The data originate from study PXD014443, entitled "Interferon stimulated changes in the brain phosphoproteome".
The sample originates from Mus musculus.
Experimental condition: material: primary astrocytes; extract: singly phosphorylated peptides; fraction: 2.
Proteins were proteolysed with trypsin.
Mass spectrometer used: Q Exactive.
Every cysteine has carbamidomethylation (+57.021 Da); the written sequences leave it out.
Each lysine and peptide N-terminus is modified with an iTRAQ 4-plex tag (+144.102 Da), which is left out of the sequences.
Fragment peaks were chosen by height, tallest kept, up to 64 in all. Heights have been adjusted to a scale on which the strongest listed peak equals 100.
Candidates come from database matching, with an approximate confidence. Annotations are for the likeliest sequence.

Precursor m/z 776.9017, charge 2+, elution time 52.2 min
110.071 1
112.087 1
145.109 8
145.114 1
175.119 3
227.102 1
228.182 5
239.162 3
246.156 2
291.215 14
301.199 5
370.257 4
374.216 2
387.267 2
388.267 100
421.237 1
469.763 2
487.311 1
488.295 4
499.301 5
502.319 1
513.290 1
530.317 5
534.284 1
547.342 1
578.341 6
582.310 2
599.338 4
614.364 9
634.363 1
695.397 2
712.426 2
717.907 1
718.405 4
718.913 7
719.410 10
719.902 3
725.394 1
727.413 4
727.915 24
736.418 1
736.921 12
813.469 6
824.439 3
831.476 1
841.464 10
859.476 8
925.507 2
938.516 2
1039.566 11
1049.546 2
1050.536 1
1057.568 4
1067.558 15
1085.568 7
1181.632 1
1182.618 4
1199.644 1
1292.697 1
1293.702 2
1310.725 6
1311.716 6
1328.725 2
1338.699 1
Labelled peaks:
mz,ion
112.09,imm R-NH3
145.11,intact tag
227.10,int EP
246.16,b1
291.22,y1
370.26,y2-H2O
374.22,b2
388.27,y2
421.24,b6-H3PO4^2
469.76,b7-H3PO4^2
499.30,y3-H2O
502.32,a3
513.29,b3-NH3
530.32,b3
534.28,b8-H3PO4^2
599.34,b4-H3PO4
614.36,y4
712.43,b5-H3PO4
725.39,y5-H2O
727.92,precursor-H3PO4^2
841.46,b6-H3PO4
925.51,y7-H3PO4
938.52,b7-H3PO4
1067.56,b8-H3PO4
Peptide: TQRS(+79.97)LEPEPK
Probability: 0.99
Mods: phosphorylation on S4 | Chemical formula: C58[13C]6H110N17[15N]2O23P | Monoisotopic mass: 1551.7902 Da | Precursor error: -0.8 ppm | Intensity explained: 59% | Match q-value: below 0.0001 | Source protein: FH1/FH2 domain-containing protein 1 (Fhod1, Q6P9Q4) | Residues whose order the peaks leave open: S4-E6, P7-E8